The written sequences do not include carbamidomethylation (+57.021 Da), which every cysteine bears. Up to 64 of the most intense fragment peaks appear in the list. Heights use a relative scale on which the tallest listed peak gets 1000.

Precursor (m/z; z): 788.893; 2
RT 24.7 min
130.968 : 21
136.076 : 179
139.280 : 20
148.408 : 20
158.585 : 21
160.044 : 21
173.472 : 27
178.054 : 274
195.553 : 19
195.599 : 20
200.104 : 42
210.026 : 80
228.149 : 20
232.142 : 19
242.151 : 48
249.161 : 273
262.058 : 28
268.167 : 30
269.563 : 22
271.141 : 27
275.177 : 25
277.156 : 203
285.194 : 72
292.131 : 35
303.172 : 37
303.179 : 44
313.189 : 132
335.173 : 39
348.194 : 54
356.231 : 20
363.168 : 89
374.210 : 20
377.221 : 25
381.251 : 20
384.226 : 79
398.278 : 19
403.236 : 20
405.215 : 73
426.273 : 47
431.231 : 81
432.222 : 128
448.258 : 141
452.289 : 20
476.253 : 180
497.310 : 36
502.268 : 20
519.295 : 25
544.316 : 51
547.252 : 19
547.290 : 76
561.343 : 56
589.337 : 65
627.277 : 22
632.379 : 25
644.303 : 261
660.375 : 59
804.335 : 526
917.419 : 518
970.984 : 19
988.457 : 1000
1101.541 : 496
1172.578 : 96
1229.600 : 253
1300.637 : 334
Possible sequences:
  YLAGAIAICPDEAGR (99%)
Intensity explained: 78%
Cleavages seen: 12 of 14
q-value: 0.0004
Source protein: Putative PQQ biosynthesis protein C (pqqC, Q1PYI1)
Taxon: Kuenenia stuttgartiensis
Neutral mass: 1575.771 Da
Residues whose order the peaks leave open: Y1-L2, G14-R15
Peak assignments: immonium Y 136.076, AGA internal 200.104, y2 232.142, LAG internal 242.151, a2 249.161, b2 277.156, y3 303.179, LAGA internal 313.189, b3 348.194, a4 377.221, b4 405.215, y4 432.222, a5 448.258, b5 476.253, y5 547.252, a6 561.343, b6 589.337, y6-NH3 627.277, a7 632.379, y6 644.303, b7 660.375, y7 804.335, y8 917.419, y9 988.457, y10 1101.541, y11 1172.578, y12 1229.600, y13 1300.637

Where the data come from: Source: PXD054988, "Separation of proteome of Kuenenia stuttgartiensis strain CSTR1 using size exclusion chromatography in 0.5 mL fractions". Organism of origin: Candidatus Kuenenia stuttgartensis. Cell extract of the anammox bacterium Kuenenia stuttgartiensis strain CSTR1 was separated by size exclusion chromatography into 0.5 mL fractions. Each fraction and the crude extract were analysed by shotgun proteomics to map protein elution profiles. Experimental condition: run type: fraction series; strain: CSTR1; material: cell extract; extract: size exclusion fraction F18 (0.5 mL); fraction: F18. Proteolytic enzyme: trypsin. The instrument in this experiment was Orbitrap Fusion; ions were fragmented by HCD.